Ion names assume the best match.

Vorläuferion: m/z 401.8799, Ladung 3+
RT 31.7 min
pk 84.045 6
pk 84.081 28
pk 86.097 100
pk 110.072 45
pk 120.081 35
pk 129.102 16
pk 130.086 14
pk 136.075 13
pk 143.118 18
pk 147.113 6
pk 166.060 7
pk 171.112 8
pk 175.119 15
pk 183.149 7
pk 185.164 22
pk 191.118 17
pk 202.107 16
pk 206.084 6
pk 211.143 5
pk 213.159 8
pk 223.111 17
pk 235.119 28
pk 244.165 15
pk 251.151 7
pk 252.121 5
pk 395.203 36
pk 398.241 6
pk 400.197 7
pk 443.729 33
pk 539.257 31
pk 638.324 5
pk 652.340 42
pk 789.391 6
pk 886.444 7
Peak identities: y1 175.12, y4 539.26, y5 652.34, y6 789.39, y6^2+ 395.20, y7 886.44, y7^2+ 443.73, b2 171.11, a2 143.12, internal PH 235.12, internal HL 251.15, imm(L/I) 86.10, imm(H) 110.07, imm(F) 120.08, imm(Y) 136.08
Best hit: VAFPHLYNSR (0.99)
Modified residues: none; Mass error: -1.5 ppm; Bonds covered: 6 of 9

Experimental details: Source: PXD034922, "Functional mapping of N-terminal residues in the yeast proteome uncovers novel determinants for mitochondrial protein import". Biological source: Saccharomyces cerevisiae. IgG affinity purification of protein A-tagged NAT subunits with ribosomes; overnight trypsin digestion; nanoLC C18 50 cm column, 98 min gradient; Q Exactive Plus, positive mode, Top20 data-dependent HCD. Sample conditions: strain: BY4741; material: cells; genotype: ARD1-protein A tagged; treatment: bait Ard1p (NatA); extract: IgG affinity purification of translating ribosomes (sel-TRAP). The digesting enzyme was trypsin. The peptide ions were fragmented by HCD.